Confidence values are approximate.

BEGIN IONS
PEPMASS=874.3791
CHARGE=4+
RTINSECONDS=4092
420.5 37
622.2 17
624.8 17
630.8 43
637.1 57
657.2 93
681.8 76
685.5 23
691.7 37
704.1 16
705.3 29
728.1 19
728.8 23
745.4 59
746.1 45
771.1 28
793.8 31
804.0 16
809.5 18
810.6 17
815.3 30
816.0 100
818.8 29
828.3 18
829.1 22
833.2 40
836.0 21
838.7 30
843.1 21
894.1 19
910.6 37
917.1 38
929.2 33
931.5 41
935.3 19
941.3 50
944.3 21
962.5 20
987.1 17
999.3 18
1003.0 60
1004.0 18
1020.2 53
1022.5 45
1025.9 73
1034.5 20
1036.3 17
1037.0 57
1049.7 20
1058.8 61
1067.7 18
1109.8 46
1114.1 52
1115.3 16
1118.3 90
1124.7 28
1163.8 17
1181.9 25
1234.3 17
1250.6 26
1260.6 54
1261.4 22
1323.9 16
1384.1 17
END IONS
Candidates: none found

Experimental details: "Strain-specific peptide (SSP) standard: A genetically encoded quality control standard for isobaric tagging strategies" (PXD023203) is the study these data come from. Species of origin: Mus musculus. Sample conditions: material: liver; mixed channels: liver from 8 mouse strains (129S1/SvImJ, A/J, C57BL/6J, CAST/EiJ, NOD/ShiLtJ, NZO/HlLtJ, PWK/PhJ, WSB/EiJ). Digestion enzyme: trypsin. Mass spectrometer Orbitrap Eclipse, fragmentation CID. Low-resolution MS/MS; allow 0.5 m/z on fragment masses.